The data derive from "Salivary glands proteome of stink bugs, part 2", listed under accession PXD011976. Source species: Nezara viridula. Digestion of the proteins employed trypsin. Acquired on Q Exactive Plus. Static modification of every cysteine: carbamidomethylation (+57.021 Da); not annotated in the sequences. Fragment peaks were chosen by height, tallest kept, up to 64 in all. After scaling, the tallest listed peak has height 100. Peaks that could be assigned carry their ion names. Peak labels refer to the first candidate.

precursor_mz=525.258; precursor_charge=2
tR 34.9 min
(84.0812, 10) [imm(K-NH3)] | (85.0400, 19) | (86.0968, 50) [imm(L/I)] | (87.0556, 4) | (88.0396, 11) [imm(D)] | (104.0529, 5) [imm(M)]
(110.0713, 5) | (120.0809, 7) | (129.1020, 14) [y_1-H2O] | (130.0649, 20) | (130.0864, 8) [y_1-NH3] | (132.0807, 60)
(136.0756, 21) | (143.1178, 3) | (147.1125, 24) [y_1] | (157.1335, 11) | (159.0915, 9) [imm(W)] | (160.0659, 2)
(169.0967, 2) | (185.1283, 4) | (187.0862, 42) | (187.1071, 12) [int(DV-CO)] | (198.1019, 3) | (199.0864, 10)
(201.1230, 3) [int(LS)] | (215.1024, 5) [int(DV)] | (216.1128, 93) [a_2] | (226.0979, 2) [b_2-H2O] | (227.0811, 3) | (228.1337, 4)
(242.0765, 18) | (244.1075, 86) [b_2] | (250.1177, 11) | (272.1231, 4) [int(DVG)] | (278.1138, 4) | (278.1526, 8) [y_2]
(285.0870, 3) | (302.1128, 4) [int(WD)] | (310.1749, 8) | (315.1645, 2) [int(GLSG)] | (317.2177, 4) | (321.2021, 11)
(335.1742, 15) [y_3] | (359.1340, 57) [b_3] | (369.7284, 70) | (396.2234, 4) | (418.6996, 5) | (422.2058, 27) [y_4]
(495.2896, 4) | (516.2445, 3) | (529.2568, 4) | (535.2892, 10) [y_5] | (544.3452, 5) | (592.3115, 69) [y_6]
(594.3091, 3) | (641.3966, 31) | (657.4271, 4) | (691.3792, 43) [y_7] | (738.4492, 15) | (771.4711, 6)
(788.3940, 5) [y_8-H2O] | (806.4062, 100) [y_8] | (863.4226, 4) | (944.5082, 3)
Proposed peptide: GWDVGLSGMK
Confidence: confident
Modifications: none; Chemical formula: C46H72N12O14S; Monoisotopic mass: 1048.5012 Da; Share of listed intensity explained: 60%; Cleavages seen: 8 of 9; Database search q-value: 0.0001; Protein match: FK506-binding protein (NEZAVI_LOCUS6572, A0A9P0MEG7); Protein positions: 356-365; Taxon: Nezara viridula; Residues the ladder does not order: G1-W2